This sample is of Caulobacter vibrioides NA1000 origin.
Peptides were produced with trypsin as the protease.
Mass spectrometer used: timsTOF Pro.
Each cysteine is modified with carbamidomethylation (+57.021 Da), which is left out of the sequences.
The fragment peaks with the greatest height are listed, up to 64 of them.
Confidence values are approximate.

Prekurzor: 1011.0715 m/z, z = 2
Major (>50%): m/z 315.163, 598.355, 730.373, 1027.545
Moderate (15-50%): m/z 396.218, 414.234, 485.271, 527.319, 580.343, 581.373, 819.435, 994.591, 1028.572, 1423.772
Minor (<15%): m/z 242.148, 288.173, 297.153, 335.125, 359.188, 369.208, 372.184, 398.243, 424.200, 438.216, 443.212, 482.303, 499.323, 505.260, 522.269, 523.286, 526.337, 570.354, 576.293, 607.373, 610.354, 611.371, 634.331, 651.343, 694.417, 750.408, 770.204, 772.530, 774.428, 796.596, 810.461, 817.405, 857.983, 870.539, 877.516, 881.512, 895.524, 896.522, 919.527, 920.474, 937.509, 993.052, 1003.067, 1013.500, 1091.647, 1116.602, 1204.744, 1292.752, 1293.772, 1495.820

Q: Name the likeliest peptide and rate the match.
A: AATAVIAPSLVPLSPGAGASVTA (99%)

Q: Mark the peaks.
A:
* 297.153 = b4-H2O
* 315.163 = b4
* 359.188 = y4-H2O
* 414.234 = b5
* 499.323 = a6
* 505.260 = y6
* 523.286 = int(PLSPGA)
* 527.319 = b6
* 576.293 = y7
* 580.343 = b7-H2O
* 598.355 = b7
* 730.373 = y9
* 817.405 = y10
* 877.516 = b10-H2O
* 895.524 = b10
* 896.522 = b10 iso1
* 994.591 = b11
* 1027.545 = y12
* 1091.647 = b12
* 1423.772 = y16